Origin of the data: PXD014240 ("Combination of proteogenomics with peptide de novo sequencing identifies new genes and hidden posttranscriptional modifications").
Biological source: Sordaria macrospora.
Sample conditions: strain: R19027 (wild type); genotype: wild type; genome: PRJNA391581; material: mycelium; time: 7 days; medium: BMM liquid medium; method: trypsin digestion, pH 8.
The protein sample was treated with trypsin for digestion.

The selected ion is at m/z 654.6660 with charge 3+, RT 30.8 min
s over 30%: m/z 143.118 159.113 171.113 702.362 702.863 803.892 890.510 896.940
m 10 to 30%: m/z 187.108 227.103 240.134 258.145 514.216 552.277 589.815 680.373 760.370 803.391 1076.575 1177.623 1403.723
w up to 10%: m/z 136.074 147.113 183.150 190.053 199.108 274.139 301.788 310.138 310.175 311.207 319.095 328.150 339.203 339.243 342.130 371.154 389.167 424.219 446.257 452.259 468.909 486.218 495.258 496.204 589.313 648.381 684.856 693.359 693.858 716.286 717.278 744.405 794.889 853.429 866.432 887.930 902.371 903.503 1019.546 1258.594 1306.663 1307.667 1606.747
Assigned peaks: a(2) at 143.118, y(9) at 890.510, y(14)^2 at 702.362, VS-CO internal at 159.113, b(2) at 171.113, y(12) at 1177.623, b(3)-H2O at 240.134, VS internal at 187.108, y(11) at 1076.575, y(6) at 552.277, y(14) at 1403.723, PE internal at 227.103, PETGE internal at 514.216, y(7) at 680.373, b(3) at 258.145, y(16)^2 at 803.391, PET internal at 328.150, PE-CO internal at 199.108, y(13) iso1 at 1307.667, y(1) at 147.113, b(4)-H2O at 339.203, y(13) at 1306.663, y(4) at 424.219, SVSD internal at 389.167, y(2) at 310.175, SVS internal at 274.139, y(10) at 1019.546, y(14)-H2O^2 at 693.359, y(12)^2 at 589.313, y(18)-NH3^2 at 887.930, y(5) at 495.258, DPE internal at 342.130, PET-H2O internal at 310.138, imm. Y at 136.074
Peptide: AVSVSDPETGEPIKGAGGYK
How sure: 99%
Share of listed intensity explained: 66% | Backbone bonds with an ion: 15 of 19 | Species: Sordaria macrospora